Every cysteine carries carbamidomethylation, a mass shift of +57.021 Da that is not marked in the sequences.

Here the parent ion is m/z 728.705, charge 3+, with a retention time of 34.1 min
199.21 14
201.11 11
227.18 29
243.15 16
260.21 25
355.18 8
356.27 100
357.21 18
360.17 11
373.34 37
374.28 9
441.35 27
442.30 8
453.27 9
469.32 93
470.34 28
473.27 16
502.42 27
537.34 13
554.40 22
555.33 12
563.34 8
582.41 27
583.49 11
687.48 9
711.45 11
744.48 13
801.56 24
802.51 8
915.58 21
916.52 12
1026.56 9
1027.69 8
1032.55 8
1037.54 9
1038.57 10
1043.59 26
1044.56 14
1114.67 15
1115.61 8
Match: GNAETVVGAAEAAGANGGTIINAR (90%)
Modified residues: none
Formula: C89H150N30O34
Bond coverage: 8 of 23
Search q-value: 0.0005
Peak identities: 243.15 b3; 355.18 b4-NH3; 360.17 y3; 473.27 b5 or y4; 554.40 b6-H2O; 687.48 y6; 711.45 b8-NH3; 744.48 y7; 801.56 y8; 802.51 y8 13C; 915.58 y9; 916.52 y9 13C; 1026.56 y11-NH3; 1027.69 y11-NH3 13C; 1043.59 y11; 1044.56 y11 13C; 1114.67 y12; 1115.61 y12 13C

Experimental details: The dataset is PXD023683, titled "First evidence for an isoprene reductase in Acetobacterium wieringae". Proteolysis was carried out with trypsin. The spectra come from Orbitrap Fusion Lumos, and fragmentation was by HCD. Fragment m/z values are accurate only to about 0.5.